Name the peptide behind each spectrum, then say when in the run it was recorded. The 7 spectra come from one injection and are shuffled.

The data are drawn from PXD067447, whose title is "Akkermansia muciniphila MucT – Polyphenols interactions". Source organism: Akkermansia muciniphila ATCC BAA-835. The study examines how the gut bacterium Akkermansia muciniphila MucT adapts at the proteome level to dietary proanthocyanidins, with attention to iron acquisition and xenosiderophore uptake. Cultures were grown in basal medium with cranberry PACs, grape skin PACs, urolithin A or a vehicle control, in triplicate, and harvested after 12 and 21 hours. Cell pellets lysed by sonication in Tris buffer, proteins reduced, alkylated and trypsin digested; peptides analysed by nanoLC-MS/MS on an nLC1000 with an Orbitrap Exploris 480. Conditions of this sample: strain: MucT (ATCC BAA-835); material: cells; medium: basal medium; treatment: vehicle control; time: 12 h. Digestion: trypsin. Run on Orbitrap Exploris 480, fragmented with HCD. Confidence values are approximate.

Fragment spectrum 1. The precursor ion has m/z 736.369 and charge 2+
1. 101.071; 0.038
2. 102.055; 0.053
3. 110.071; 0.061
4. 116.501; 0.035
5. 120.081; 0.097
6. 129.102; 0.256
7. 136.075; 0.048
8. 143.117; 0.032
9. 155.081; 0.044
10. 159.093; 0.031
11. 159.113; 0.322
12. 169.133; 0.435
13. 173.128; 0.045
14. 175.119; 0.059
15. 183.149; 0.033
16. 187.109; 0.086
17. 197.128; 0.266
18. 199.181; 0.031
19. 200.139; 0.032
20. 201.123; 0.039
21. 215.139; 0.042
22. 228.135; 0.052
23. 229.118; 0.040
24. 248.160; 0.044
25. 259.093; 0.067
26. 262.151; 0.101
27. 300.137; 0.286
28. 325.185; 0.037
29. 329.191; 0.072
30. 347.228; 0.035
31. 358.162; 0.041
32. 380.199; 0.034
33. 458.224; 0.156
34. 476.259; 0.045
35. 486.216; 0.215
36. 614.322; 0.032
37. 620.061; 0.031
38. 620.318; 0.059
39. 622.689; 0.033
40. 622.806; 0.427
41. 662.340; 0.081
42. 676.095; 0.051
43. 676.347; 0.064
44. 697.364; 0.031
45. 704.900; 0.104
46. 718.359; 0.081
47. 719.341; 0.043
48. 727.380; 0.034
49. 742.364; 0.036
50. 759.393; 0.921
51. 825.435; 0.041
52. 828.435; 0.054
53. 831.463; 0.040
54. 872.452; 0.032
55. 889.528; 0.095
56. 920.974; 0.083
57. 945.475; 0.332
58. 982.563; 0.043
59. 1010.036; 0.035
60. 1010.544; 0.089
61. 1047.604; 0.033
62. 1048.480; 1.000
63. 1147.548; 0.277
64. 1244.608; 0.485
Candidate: GGIPVCWPWFGPR
Confidence in the match: confident
Fragment matches: 120.081: imm F, 155.081: int(GP), 159.093: imm W, 169.133: int(PV-28), 175.119: y_1, 197.128: int(PV), 200.139: a_3, 228.135: b_3, 300.137: int(PVC), 325.185: b_4, 329.191: y_3, 380.199: y_6^2, 476.259: y_4, 486.216: int(PVCW), 622.806: y_10^2, 662.340: y_5, 742.364: y_6-17, 759.393: y_6, 945.475: y_7, 1048.480: y_8, 1147.548: y_9, 1244.608: y_10
RT (min): 49.9

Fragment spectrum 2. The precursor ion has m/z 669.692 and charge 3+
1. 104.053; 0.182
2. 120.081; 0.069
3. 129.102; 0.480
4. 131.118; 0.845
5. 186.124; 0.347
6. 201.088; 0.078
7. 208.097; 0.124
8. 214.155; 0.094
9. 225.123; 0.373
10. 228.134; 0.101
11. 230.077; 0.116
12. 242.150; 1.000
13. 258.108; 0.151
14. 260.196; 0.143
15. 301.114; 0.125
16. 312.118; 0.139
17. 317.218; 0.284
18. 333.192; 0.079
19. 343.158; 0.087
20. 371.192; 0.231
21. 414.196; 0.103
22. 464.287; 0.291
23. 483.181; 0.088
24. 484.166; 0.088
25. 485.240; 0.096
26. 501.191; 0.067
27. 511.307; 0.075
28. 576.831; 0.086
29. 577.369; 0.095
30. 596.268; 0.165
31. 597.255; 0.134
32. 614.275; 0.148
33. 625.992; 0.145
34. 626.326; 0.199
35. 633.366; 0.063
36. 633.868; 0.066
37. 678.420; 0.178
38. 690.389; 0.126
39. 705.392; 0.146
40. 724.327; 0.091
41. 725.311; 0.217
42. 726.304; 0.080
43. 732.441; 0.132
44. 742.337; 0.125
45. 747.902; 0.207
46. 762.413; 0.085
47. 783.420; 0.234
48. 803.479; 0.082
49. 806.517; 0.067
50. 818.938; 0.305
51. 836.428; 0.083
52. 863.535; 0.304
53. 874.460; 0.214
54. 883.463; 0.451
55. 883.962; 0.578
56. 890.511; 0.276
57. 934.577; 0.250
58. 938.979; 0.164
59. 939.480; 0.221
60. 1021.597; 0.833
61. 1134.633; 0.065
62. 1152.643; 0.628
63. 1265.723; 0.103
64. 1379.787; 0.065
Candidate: LQEAADNLMSAGKTLFGKI
Confidence in the match: confident
Fragment matches: 104.053: imm M, 120.081: imm F, 186.124: int(GK), 201.088: int(EA), 214.155: a_2, 225.123: b_2-17, 228.134: int(NL), 230.077: int(DN), 242.150: b_2, 258.108: int(QE), 260.196: y_2, 301.114: int(ADN), 317.218: y_3, 333.192: int(FGK), 343.158: int(DNL), 371.192: b_3, 414.196: int(ADNL), 464.287: y_4, 511.307: y_10^2, 576.831: y_11^2, 577.369: y_5, 633.366: y_12^2, 633.868: y_12^2 isotope, 678.420: y_6, 690.389: y_13^2, 724.327: b_7-18, 725.311: b_7-17, 742.337: b_7, 747.902: y_14^2, 783.420: y_15^2, 806.517: y_7, 818.938: y_16^2, 863.535: y_8, 874.460: y_17-18^2, 883.463: y_17^2, 883.962: y_17^2 isotope, 934.577: y_9, 938.979: y_18-17^2, 939.480: y_18-17^2 isotope, 1021.597: y_10, 1134.633: y_11-18, 1152.643: y_11, 1265.723: y_12, 1379.787: y_13
RT (min): 41.7

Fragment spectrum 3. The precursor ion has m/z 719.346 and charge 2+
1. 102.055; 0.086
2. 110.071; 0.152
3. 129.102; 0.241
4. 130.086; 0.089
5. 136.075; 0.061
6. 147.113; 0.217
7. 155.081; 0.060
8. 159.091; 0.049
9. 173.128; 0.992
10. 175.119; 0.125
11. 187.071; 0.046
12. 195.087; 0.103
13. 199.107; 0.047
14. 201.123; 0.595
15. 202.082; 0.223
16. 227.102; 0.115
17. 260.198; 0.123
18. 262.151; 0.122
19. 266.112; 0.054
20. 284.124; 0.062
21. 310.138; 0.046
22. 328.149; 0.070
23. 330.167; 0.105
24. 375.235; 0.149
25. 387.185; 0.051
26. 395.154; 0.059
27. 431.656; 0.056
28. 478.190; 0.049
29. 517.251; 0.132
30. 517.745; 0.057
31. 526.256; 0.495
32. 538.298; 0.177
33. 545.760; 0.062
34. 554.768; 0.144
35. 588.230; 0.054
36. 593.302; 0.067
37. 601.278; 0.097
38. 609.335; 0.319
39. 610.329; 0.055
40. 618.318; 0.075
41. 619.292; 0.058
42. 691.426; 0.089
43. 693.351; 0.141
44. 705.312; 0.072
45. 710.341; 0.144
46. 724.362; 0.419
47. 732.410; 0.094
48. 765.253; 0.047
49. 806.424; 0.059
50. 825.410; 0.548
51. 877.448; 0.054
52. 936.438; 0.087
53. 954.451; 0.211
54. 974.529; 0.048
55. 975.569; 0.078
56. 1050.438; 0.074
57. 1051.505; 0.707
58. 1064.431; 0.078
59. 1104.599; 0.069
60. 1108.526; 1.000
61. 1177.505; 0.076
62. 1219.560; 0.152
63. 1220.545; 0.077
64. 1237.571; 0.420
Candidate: SLEGPETDAYLSR
Confidence in the match: confident
Fragment matches: 102.055: imm E, 136.075: imm Y, 155.081: int(GP), 173.128: a_2, 175.119: y_1, 187.071: int(EG), 199.107: int(PE-28), 201.123: b_2, 227.102: int(PE), 262.151: y_2, 266.112: int(EGP-18), 284.124: int(EGP), 310.138: int(PET-18), 328.149: int(PET), 330.167: b_3, 375.235: y_3, 387.185: b_4, 517.251: y_9-18^2, 517.745: y_9-17^2, 526.256: y_9^2, 538.298: y_4, 545.760: y_10-18^2, 554.768: y_10^2, 609.335: y_5, 619.292: y_11^2, 710.341: p-18^2, 724.362: y_6, 825.410: y_7, 936.438: y_8-18, 954.451: y_8, 1051.505: y_9, 1108.526: y_10, 1219.560: y_11-18, 1220.545: y_11-17, 1237.571: y_11
RT (min): 24.0

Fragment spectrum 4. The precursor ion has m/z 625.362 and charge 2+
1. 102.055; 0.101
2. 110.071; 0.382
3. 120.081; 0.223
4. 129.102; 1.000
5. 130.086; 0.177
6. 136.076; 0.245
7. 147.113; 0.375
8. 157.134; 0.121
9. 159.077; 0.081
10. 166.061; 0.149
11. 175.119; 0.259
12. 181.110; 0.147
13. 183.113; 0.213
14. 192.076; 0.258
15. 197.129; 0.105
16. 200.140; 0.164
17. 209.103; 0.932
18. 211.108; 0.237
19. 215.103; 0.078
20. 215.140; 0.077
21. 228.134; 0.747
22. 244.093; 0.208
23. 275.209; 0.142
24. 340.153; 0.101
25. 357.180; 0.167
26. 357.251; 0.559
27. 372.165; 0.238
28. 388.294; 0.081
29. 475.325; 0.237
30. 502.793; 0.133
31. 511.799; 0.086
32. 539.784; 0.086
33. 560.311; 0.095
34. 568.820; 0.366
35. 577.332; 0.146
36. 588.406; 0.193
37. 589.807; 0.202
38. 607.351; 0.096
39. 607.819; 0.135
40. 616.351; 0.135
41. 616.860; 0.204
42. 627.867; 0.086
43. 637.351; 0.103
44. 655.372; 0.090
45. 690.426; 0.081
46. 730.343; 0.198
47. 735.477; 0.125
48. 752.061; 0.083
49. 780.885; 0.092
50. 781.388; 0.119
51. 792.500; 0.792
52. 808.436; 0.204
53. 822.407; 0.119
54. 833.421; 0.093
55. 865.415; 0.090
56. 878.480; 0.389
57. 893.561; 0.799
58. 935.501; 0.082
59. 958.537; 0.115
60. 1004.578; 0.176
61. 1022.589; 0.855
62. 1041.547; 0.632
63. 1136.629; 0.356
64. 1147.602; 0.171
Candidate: LNETGFLSLKK
Confidence in the match: confident
Fragment matches: 102.055: imm E, 120.081: imm F, 129.102: y_1-18, 130.086: y_1-17, 147.113: y_1, 159.077: int(TG), 200.140: a_2, 211.108: b_2-17, 228.134: b_2, 244.093: int(NE), 275.209: y_2, 340.153: b_3-17, 357.180: b_3, 388.294: y_3, 475.325: y_4, 502.793: y_9-18^2, 511.799: y_9^2, 560.311: y_10-17^2, 568.820: y_10^2, 588.406: y_5, 616.351: p-18^2, 735.477: y_6, 792.500: y_7, 1004.578: y_9-18, 1022.589: y_9, 1136.629: y_10
RT (min): 25.3

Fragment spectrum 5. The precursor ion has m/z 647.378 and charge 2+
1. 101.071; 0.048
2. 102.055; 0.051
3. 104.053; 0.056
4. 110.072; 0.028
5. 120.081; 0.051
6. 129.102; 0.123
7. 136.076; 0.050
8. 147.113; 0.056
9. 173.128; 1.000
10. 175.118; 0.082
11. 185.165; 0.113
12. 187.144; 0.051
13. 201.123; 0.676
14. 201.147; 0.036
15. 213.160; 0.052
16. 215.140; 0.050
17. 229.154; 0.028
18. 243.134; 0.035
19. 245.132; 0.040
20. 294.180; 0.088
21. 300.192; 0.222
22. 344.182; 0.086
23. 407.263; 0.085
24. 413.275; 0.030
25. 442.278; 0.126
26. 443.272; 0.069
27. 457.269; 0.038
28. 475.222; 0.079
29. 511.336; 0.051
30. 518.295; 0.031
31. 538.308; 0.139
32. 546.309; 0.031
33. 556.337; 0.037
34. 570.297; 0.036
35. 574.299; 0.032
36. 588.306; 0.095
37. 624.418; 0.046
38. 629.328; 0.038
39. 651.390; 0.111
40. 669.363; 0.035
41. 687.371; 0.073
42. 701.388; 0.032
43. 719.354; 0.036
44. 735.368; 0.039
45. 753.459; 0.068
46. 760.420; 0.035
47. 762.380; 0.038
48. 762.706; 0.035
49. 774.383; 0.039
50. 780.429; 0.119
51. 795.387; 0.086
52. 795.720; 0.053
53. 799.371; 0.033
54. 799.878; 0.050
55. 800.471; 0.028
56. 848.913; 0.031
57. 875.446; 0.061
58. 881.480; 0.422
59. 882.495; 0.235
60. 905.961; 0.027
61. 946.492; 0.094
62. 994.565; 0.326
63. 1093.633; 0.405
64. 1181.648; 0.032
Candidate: TVVLTELMIFK
Confidence in the match: confident
Fragment matches: 102.055: imm E, 104.053: imm M, 120.081: imm F, 129.102: y_1-18, 147.113: y_1, 173.128: a_2, 185.165: int(VL-28), 187.144: int(LT-28), 201.123: b_2, 213.160: int(VL), 215.140: int(LT), 243.134: int(EL), 245.132: int(LM), 294.180: y_2, 300.192: b_3, 344.182: int(LTE), 407.263: y_3, 413.275: b_4, 457.269: int(LTEL), 475.222: int(TELM), 538.308: y_4, 651.390: y_5, 780.429: y_6, 881.480: y_7, 994.565: y_8, 1093.633: y_9
RT (min): 46.4

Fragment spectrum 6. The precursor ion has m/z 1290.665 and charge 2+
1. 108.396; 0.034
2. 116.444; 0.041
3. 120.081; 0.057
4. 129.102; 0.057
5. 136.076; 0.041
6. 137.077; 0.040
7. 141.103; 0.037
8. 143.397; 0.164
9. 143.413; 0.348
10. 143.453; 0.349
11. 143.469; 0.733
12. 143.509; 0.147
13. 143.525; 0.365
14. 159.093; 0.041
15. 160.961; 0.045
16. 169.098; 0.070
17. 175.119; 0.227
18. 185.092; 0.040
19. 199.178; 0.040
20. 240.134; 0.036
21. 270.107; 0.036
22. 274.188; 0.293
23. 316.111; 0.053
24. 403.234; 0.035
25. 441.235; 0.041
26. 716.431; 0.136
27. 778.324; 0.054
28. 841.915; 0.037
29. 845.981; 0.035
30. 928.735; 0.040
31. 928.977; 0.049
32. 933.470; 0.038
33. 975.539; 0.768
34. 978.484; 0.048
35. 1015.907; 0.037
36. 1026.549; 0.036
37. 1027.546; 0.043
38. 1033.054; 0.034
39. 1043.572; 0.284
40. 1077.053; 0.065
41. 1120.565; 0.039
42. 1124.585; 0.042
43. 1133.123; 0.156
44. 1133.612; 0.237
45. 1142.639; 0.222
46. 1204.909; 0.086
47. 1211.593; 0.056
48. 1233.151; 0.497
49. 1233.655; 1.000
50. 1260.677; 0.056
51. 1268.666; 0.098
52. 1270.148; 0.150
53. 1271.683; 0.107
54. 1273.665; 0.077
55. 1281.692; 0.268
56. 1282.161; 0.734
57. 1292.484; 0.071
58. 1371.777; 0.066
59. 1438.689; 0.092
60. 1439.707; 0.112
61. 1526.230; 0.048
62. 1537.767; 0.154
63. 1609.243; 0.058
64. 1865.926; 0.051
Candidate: DAELSDFIYRVEVPTELISEVR
Confidence in the match: confident
Fragment matches: 120.081: imm F, 136.076: imm Y, 175.119: y_1, 274.188: y_2, 316.111: b_3, 403.234: y_3, 441.235: int(PTEL), 716.431: y_6, 778.324: b_7, 975.539: y_16^2, 1026.549: y_9-17, 1027.546: y_9-17 isotope, 1033.054: y_17^2, 1043.572: y_9, 1124.585: y_19-17^2, 1133.123: y_19^2, 1142.639: y_10, 1233.151: y_21^2, 1233.655: y_21^2 isotope, 1271.683: y_11, 1282.161: p-17^2, 1438.689: b_12, 1537.767: b_13
RT (min): 51.0

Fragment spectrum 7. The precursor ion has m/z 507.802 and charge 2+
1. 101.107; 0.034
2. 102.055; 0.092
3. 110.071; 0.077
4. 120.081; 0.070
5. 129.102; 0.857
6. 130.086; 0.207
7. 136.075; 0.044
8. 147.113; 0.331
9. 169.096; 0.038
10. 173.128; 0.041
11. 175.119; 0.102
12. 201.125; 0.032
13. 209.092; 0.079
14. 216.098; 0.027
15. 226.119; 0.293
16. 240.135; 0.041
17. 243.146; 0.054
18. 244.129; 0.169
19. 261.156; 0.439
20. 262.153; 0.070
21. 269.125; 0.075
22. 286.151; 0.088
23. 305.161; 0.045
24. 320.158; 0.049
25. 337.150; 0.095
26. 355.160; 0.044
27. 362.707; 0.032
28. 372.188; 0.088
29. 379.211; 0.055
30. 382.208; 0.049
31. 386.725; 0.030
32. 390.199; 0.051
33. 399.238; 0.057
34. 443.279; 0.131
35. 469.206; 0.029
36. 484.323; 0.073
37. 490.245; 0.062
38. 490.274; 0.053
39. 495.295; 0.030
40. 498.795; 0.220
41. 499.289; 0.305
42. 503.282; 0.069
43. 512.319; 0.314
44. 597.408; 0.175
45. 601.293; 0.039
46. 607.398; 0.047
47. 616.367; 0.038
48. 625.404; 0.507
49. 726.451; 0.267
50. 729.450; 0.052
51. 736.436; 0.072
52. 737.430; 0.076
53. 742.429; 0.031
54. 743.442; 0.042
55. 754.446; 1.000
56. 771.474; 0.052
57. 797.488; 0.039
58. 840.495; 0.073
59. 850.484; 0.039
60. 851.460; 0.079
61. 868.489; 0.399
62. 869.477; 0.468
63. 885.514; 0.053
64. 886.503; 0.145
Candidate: ERLLLENK
Confidence in the match: confident
Fragment matches: 101.107: imm K, 102.055: a_1, 129.102: y_1-18, 130.086: y_1-17, 147.113: y_1, 243.146: y_2-18, 244.129: y_2-17, 261.156: y_2, 269.125: b_2-17, 286.151: b_2, 372.188: y_3-18, 382.208: b_3-17, 390.199: y_3, 399.238: b_3, 443.279: y_7^2, 484.323: a_4, 495.295: b_4-17, 498.795: p-18^2, 499.289: p-17^2, 503.282: y_4, 512.319: b_4, 597.408: a_5, 607.398: b_5-18, 616.367: y_5, 625.404: b_5, 726.451: a_6, 729.450: y_6, 736.436: b_6-18, 754.446: b_6, 840.495: a_7, 850.484: b_7-18, 851.460: b_7-17, 868.489: b_7
RT (min): 15.1